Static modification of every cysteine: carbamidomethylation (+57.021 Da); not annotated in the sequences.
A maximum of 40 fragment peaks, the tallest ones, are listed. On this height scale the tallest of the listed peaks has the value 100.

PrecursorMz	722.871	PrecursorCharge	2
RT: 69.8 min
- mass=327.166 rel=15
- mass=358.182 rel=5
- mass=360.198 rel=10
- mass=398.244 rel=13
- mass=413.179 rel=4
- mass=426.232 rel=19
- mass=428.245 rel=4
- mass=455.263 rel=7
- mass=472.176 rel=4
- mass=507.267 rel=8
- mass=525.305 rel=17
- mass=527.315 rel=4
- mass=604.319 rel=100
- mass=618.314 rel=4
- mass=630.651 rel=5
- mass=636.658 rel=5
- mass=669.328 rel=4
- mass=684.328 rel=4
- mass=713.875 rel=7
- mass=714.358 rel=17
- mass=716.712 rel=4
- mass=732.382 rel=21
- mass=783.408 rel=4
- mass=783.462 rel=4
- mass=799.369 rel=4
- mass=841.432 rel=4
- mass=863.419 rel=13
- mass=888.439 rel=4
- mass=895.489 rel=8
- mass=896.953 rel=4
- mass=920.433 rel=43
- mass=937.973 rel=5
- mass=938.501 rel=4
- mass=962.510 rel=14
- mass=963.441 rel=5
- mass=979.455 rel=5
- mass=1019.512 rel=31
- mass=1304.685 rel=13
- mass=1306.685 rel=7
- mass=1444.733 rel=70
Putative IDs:
1) PTGAVVGMQPFGGAR, probability 99%
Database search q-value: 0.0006 | Residues whose order the peaks leave open: P1-A4, G12-R15
Assignments: 327.166 = b4, 358.182 = y7-NH3++, 360.198 = y4, 426.232 = b5, 507.267 = y5, 525.305 = b6, 604.319 = y6, 713.875 = p-H2O++, 714.358 = p-NH3++, 732.382 = y7, 841.432 = b9, 863.419 = y8, 920.433 = y9, 1019.512 = y10, 1444.733 = p

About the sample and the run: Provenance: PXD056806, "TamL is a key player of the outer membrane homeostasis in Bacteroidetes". The biological source of the sample is Flavobacterium johnsoniae. The sample: medium: CYE medium. The protease here was trypsin. Note that the instrument was timsTOF Pro.